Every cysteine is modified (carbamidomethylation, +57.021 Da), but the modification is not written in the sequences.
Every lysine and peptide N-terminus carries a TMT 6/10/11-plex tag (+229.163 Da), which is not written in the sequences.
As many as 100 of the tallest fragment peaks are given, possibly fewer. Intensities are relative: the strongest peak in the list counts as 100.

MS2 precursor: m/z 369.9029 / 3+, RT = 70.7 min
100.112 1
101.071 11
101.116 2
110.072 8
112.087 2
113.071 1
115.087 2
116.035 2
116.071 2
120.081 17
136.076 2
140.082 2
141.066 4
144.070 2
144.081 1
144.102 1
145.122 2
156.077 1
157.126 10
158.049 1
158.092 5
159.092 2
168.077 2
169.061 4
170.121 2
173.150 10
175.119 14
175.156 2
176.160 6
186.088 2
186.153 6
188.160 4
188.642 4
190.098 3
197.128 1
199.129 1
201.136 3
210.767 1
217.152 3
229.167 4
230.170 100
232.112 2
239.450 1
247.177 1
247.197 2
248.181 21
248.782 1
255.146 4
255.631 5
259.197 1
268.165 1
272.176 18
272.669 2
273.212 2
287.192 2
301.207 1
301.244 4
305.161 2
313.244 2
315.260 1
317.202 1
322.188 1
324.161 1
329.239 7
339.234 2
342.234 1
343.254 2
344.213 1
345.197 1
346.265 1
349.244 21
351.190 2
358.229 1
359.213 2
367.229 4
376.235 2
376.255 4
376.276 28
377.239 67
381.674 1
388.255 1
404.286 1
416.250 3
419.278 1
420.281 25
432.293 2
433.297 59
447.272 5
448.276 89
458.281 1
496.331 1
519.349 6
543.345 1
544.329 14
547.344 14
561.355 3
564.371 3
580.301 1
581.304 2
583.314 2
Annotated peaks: 120.081 imm F, 188.642 y1(2+), 217.152 y2(2+), 230.170 cleaved tag, 349.244 a1, 376.276 y1, 377.239 b1, 420.281 a2, 433.297 y2, 448.276 b2
Peptide matches: {"FAGLGGK": 0.50, "FALGGGK": 0.05, "anything else": 0.45}
Observed mass: 1106.687 Da

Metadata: The sample was digested using trypsin. These are HCD spectra acquired on Q Exactive HF.